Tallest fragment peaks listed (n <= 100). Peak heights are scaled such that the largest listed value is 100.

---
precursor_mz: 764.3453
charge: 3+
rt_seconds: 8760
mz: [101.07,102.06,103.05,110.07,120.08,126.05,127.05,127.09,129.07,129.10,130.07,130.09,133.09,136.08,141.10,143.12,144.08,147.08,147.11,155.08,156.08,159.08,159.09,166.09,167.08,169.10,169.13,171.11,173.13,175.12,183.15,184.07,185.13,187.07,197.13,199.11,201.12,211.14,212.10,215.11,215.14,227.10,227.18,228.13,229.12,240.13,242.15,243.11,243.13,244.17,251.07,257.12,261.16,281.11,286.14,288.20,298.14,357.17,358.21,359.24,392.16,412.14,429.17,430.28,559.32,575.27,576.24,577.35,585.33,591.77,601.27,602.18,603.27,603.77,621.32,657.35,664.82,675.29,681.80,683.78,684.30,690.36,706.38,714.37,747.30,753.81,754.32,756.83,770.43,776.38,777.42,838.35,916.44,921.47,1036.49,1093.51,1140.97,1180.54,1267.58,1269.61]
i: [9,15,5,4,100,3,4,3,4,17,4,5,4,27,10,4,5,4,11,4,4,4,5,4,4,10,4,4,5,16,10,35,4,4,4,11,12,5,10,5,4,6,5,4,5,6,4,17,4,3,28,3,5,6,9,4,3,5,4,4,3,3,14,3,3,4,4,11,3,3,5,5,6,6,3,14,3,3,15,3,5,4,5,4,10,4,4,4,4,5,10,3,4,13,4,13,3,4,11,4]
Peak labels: 175.12 y1 +R | 288.20 y2 +L | 359.24 y3 +A | 430.28 y4 +A | 577.35 y5 +F | 706.38 y6 +E | 777.42 y7 +A | 921.47 y9 +GS | 1036.49 y10 +D | 1093.51 y11 +G | 1180.54 y12 +S | 1267.58 y13 +S | 243.11 b2 +[Carbamidomethyl]-NA | 429.17 b4 +AD | 576.24 b5 +F | 838.35 b7 +FD | 412.14 b4-NH3 | 144.08 a1 | 215.11 a2 | 102.06 E immonium | 120.08 F immonium
Best candidate: [Carbamidomethyl]-NAADFFDSVSSGDGSAEFAALR, probability 0.70; else other, probability 0.30
Observed mass: 2290.014 Da

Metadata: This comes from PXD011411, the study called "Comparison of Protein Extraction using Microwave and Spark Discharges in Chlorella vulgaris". The sample was prepared from Chlorella vulgaris. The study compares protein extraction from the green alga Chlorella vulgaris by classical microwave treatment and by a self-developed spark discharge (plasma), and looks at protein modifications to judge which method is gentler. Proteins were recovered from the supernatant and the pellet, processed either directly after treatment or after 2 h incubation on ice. Experimental condition: material: whole cells; treatment: spark discharge; extract: pellet; time: directly processed. Digestion: trypsin. The instrument was Q Exactive, and the fragmentation method was HCD.